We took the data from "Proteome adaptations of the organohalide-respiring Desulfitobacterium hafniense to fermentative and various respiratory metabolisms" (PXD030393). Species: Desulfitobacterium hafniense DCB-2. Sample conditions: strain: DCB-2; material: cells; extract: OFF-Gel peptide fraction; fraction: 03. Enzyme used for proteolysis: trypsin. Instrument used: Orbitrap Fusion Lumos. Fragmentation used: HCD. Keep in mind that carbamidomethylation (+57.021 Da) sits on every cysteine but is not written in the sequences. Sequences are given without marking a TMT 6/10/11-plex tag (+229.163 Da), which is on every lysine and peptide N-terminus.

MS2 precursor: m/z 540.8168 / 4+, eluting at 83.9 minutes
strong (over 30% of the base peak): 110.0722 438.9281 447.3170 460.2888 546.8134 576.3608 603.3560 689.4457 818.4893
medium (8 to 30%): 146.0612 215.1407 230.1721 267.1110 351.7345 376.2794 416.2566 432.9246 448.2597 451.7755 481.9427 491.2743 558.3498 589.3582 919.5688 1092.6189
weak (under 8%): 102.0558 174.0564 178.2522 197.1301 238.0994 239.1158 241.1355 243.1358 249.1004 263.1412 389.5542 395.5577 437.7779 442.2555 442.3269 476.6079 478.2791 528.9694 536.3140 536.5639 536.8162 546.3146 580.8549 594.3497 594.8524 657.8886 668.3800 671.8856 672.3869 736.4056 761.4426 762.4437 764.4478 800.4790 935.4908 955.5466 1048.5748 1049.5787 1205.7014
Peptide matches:
#1 KDEAW[+3.9949]LHELEAK - 90%
Molecular formula: C89[13C]12H161N20[15N]3O28
Calculated mass: 2159.2195 Da
Error: +8.6 ppm
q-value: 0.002
Protein: Dihydroxy-acid dehydratase (ilvD, B8FU95)
Position in protein: 172-183
Neutral mass: 2159.238 Da
Residues the ladder does not order: K1-D2
Ions assigned:
- 102.0558: imm. E
- 110.0722: imm. H
- 215.1407: EL-CO internal
- 230.1721: cleaved tag
- 239.1158: HE-CO internal
- 243.1358: EL internal
- 249.1004: HE-H2O internal
- 267.1110: HE internal
- 351.7345: b2++
- 376.2794: y1
- 416.2566: b3++
- 447.3170: y2
- 448.2597: b7+++
- 451.7755: b4++
- 478.2791: y6++
- 491.2743: b8+++
- 528.9694: b9+++
- 536.3140: precursor-H2O++++
- 536.5639: precursor-NH3++++
- 536.8162: precursor-NH3++++ M+1
- 546.8134: b5++
- 558.3498: y3-H2O
- 576.3608: y3
- 594.3497: b6-H2O++
- 594.8524: b6-H2O++ M+1
- 603.3560: b6++
- 671.8856: b7++
- 672.3869: b7++ M+1
- 689.4457: y4
- 736.4056: b8++
- 800.4790: y5-H2O
- 818.4893: y5
- 955.5466: y6
- 1092.6189: b5
- 1205.7014: b6